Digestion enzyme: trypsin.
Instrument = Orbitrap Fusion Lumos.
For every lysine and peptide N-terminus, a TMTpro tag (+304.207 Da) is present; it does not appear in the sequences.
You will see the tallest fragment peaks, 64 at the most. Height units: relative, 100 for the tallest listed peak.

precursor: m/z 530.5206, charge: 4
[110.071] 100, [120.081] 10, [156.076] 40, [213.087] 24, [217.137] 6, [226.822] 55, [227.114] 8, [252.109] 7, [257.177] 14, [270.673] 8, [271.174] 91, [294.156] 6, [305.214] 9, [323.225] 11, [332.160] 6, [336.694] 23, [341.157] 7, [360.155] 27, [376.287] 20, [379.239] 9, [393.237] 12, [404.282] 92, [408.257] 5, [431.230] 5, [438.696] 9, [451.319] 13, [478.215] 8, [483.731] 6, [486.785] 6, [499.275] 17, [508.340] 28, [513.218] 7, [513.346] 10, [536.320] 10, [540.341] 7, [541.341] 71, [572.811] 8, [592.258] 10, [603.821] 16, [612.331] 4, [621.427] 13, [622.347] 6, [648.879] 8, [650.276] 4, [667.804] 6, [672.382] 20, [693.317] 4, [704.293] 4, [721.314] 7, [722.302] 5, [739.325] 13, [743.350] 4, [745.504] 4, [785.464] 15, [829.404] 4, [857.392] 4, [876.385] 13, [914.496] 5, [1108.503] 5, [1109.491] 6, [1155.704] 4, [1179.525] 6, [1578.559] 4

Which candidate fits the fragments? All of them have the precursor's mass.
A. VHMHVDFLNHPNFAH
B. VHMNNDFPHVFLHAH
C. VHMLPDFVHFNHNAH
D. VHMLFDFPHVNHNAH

Chosen: C (VHMLPDFVHFNHNAH). Matched b and y ions by option: 7 for A, 7 for B, 19 for C and 13 for D.

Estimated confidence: very high, 99%
Explained peaks: 110.071 -> Imm-H; 404.282 -> b1; 271.174 -> b2++; 541.341 -> b2; 156.076 -> y1; 360.155 -> PDF internal; 213.087 -> PD internal; 336.694 -> b3++; 672.382 -> b3; 376.287 -> a1; 499.275 -> b6++; 785.464 -> b4; 876.385 -> y7; 739.325 -> y6; 393.237 -> b4++; 120.081 -> Imm-F; 592.258 -> y5; 513.346 -> a2; 305.214 -> whole tag; 438.696 -> y7++; 572.811 -> b7++; 227.114 -> y2; 478.215 -> y4; 513.218 -> FNHN internal; 252.109 -> NH internal; 341.157 -> y3; 667.804 -> y11++; 622.347 -> b8++; 722.302 -> y6-NH3; 743.350 -> PDFVHF internal